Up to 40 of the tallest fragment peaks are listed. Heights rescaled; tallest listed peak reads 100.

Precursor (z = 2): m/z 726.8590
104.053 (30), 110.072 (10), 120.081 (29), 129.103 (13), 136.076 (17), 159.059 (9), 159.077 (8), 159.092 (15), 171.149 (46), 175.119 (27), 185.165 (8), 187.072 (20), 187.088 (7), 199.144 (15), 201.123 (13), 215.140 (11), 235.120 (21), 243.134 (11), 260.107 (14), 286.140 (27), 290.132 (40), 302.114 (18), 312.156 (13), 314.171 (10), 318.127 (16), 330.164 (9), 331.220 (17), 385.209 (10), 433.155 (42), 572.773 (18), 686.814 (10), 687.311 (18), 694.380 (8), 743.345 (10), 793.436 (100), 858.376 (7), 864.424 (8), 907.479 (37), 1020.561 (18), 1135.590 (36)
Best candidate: MWDLNPFFNIR
Match confidence: confident, 99%
Alternatives: nothing close
Modified residues: none | Formula: C69H97N17O16S | Calculated monoisotopic mass: 1451.7020 Da | Residues whose order the peaks leave open: M1-W2, P6-I10
Marked peaks:
104.053	Imm-M
120.081	Imm-F
159.092	Imm-W
175.119	y1
290.132	a2
302.114	WD internal
318.127	b2
433.155	b3
793.436	y6
907.479	y7
1020.561	y8
1135.590	y9

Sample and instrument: The sample under study is from Maribacter sp. MAR_2009_72. The sample: strain: MAR_2009_72 (DSM 29384); material: cells; medium: HaHa_100V with 0.3 g/L casamino acids; treatment: galactose; dose: 2 g/L; time: harvest at OD600 0.25. Proteins were subjected to digestion with trypsin. Data were collected with HCD fragmentation on Q Exactive HF.